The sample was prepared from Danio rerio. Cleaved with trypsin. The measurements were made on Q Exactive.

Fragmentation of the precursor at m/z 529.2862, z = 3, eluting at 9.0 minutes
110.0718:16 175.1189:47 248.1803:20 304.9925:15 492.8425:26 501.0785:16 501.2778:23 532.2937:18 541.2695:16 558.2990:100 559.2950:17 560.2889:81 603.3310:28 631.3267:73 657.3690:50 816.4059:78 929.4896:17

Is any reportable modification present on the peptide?
Yes, the peptide is modified: a TMT 6/10/11-plex tag on the N-terminus.

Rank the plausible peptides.
(tmt)-GESGAQGLVGPTGAR
Estimated confidence: firm

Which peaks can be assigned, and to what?
175.12 = y1; 501.28 = y5; 532.29 = a4; 541.27 = y6-NH3; 558.30 = y6; 560.29 = b4; 603.33 = a5; 631.33 = b5; 657.37 = y7; 816.41 = b7; 929.49 = b8

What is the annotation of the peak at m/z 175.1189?
At m/z 175.1189 the ion is y1, which denotes the last residue (R), charge 1+.

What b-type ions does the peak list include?
b4, b5, b7 and b8.